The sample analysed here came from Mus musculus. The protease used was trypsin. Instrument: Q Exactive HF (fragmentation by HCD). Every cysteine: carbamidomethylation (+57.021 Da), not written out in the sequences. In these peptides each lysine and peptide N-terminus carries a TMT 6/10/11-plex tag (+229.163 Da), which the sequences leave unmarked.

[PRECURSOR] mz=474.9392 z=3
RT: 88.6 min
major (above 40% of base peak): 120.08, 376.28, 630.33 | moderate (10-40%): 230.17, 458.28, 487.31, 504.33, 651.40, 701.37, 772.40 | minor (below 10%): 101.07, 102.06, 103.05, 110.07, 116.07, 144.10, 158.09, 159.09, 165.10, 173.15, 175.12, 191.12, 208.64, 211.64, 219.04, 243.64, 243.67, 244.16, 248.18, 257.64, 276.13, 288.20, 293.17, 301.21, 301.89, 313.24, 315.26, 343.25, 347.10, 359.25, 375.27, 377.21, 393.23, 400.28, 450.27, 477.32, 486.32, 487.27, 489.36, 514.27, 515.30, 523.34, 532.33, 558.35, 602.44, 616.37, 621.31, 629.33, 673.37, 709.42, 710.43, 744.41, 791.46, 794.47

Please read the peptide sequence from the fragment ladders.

The precursor at m/z 474.9392, charge 3+, has a neutral mass of 1421.796 Da.

In the y series, reading runs from the C-terminus and begins at water plus a proton (19.018):
y1 376.28: +357.26 = K(+229.16)
y2 504.33: +128.05 = Q
y3 651.40: +147.07 = F
Gap between the last y ion and the whole peptide (MH+): 771.40 = a stretch that the mass alone does not identify

Reading the b ions from the N-terminus, with a proton (1.007) as the start:
b1 343.25: +342.24 = L/I with the terminal +229.16
b2 458.28: +115.03 = D
b3 515.30: +57.02 = G
b4 630.33: +115.03 = D
b5 701.37: +71.04 = A
b6 772.40: +71.03 = A
(MH+ - H2O) less the final b ion: 632.39 = a stretch that the mass alone does not identify

The peptide comes out as LDGDAAFQK, calculated mass 1421.792 Da. Note that the steps do not separate L from I.

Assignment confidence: near certain, 99%
What each peak is: [(376.28, "y(1) +K"), (504.33, "y(2) +Q"), (651.40, "y(3) +F"), (343.25, "b(1) +L"), (458.28, "b(2) +D"), (515.30, "b(3) +G"), (630.33, "b(4) +D"), (701.37, "b(5) +A"), (772.40, "b(6) +A"), (359.25, "y(1)-NH3"), (486.32, "y(2)-H2O"), (244.16, "y(2)-NH3++"), (315.26, "a(1)"), (487.31, "a(3)"), (673.37, "a(5)"), (744.41, "a(6)"), (276.13, "int. FQ"), (101.07, "Imm-Q"), (120.08, "Imm-F"), (230.17, "whole tag")]